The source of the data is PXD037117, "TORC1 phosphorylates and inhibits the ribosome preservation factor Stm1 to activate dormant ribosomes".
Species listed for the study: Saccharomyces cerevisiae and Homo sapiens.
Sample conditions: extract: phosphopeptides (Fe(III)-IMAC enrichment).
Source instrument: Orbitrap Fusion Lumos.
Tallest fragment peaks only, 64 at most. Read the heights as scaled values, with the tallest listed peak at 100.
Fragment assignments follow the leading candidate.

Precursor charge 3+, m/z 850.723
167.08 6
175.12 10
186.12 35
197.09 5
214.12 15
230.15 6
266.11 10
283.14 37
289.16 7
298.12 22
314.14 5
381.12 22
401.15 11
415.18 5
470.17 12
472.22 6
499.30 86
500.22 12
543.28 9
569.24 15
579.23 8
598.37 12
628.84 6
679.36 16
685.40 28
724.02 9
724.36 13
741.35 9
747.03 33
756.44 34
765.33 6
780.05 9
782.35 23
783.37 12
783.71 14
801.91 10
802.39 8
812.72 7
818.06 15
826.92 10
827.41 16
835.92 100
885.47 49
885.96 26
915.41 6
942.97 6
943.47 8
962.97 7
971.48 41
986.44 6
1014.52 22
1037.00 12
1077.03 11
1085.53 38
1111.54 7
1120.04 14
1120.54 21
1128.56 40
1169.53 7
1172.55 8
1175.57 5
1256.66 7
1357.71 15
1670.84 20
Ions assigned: y1 (175.12), y2 (289.16), y4 (499.30), y5 (598.37), y6 (685.40), y7 (756.44), y8 (885.47), y9 (1014.52), y10 (1128.56), y11 (1256.66), y11++ (628.84), y12 (1357.71), y12++ (679.36), y15 (1670.84), y15++ (835.92), y17++ (942.97), y18++ (971.48), y19++ (1037.00), y20++ (1085.53), y20+++ (724.02), b2 (214.12), b3 (381.12), y10-NH3 (1111.54), y15-H2O++ (826.92), y15-NH3++ (827.41), y18-NH3++ (962.97), y20-NH3++ (1077.03), y21-H3PO4++ (1120.04), b2-NH3 (197.09), b3-H3PO4 (283.14), b8-H3PO4 (782.35), a2 (186.12), precursor-H3PO4+++ (818.06), int(TK) (230.15), int(PTD) (314.14), int(PMGD) (401.15), int(PTDT) (415.18), int(PMGDV) (500.22), int(PTDTK) (543.28), y20+++ iso1 (724.36), y17++ iso1 (943.47), y21-H3PO4++ iso1 (1120.54)
Rank 1: NVS(ph)PMGDVPTDTKNEEASVPINR, 99%
Mods: phosphorylation on S3; Elemental formula: C102H169N30O42PS; Monoisotopic mass: 2549.1469 Da